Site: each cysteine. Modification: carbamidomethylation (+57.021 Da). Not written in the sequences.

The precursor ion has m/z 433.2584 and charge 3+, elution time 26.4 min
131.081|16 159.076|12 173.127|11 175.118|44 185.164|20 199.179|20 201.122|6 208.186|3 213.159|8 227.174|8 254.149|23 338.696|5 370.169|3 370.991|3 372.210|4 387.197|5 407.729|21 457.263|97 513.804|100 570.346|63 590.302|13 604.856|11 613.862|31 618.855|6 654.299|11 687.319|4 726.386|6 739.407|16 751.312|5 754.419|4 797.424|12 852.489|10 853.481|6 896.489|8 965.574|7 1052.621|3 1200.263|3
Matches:
#1 ASLIVATRVPDR: very high, 99%
Mods: none
Formula: C56H100N18O17
Calculated monoisotopic mass: 1296.7514 Da
Precursor mass error: +1.5 ppm
Intensity explained: 84%
Bond coverage: 8 of 11
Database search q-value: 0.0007
From protein: Hydrolase (MSMEG_2669, A0QVR8)
Taxon: Mycolicibacterium smegmatis
Order taken from the database: T7-V9, P10-D11
Marked peaks: [(175.118, "y1"), (387.197, "y3"), (372.210, "y6^2+"), (407.729, "y7^2+"), (457.263, "y8^2+"), (513.804, "y9^2+"), (570.346, "y10^2+"), (613.862, "y11^2+"), (159.076, "b2"), (370.169, "y3-17"), (726.386, "y6-17"), (797.424, "y7-17"), (896.489, "y8-17"), (604.856, "y11-18^2+"), (254.149, "b3-18"), (131.081, "a2"), (173.127, "int SL-28"), (185.164, "int IV-28"), (199.179, "int LI-28"), (201.122, "int SL"), (213.159, "int IV"), (227.174, "int LI")]

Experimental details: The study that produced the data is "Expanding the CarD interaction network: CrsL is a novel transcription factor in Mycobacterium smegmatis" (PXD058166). The sample was obtained from Mycolicibacterium smegmatis. Conditions of this sample: material: cells; genotype: wild type (untagged); time: stationary phase (24 h); medium: Middlebrook 7H9 with 0.2% glycerol and 0.05% Tween 80; extract: anti-FLAG immunoprecipitation eluate. Enzyme used for proteolysis: trypsin. Setup: Orbitrap Fusion Lumos, HCD.